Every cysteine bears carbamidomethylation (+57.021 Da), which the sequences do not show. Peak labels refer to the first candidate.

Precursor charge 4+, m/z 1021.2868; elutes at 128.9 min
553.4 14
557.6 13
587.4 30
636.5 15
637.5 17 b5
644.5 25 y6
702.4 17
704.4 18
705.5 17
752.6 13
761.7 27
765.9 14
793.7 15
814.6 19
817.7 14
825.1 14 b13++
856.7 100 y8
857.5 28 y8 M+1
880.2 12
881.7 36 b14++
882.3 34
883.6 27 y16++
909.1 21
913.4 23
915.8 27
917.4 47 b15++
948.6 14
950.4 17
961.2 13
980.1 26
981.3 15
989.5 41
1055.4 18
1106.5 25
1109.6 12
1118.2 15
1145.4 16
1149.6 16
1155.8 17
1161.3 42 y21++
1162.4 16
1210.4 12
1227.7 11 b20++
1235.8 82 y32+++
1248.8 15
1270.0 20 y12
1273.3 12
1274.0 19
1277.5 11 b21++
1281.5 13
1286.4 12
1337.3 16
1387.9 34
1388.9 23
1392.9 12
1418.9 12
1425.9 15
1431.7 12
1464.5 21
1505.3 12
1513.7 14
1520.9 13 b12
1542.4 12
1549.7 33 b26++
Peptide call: KIHEEEVRELQEQLAQ(deam)QQVHVEMDVAKPDLTAALR
Confidence: less likely
Next best: KIHEEEVRELQEQLAQQQ(deam)VHVEMDVAKPDLTAALR - less likely; KIHEEEVRELQEQLAQQ(deam)QVHVEMDVAKPDLTAALR - less likely; KIHEEEVRELQ(deam)EQLAQQQVHVEMDVAKPDLTAALR - less likely
The site of the modification is ambiguous.

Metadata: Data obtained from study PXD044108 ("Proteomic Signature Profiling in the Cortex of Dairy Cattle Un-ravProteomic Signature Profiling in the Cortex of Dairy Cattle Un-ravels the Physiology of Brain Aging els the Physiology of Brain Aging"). The sample analysed here came from Bos taurus. The sample: material: brain cortex; health: healthy; treatment: adult (7-12 years). The protein sample was treated with trypsin for digestion. How were the spectra acquired? On LTQ Orbitrap, using CID. Fragment m/z values are accurate only to about 0.5.